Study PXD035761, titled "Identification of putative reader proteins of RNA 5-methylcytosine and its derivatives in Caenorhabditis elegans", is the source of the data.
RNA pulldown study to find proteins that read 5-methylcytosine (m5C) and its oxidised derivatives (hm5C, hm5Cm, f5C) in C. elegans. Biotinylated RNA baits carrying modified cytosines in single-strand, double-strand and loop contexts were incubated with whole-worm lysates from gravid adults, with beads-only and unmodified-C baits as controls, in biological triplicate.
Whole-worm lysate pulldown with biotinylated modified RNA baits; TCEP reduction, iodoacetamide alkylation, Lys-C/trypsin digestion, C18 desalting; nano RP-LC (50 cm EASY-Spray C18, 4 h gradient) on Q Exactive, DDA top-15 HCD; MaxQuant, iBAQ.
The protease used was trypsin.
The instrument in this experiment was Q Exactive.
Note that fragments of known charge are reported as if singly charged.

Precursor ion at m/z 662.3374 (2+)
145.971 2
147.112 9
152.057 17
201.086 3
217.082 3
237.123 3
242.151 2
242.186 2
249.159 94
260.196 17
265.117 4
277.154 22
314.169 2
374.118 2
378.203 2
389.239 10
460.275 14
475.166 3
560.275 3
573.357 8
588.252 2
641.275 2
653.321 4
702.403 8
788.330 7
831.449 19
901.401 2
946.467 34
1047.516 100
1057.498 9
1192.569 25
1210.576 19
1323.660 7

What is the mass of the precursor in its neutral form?
By the relation M = (m/z − 1.00728) × 2, M is 1322.660 Da.

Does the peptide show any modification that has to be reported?
None.

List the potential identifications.
- IYTDEELAEIK: 99%

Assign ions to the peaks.
1047.516 (y9); 249.159 (a2); 946.467 (y8); 1192.569 (y10-H2O); 277.154 (b2); 1210.576 (y10); 831.449 (y7); 260.196 (y2); 460.275 (y4); 389.239 (y3); 147.112 (y1); 702.403 (y6); 573.357 (y5); 1323.660 (parent); 265.117 (internal YT); 653.321 (parent-H2O²⁺); 217.082 (internal TD); 201.086 (internal AE); 475.166 (internal TDEE); 237.123 (internal YT-CO); 314.169 (internal ELA); 374.118 (internal DEE); 378.203 (b3); 242.186 (y2-H2O)

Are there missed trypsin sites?
None.

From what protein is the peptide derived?
Mediator of RNA polymerase II transcription subunit 12 (dpy-22, Q20497), residues 765 to 775.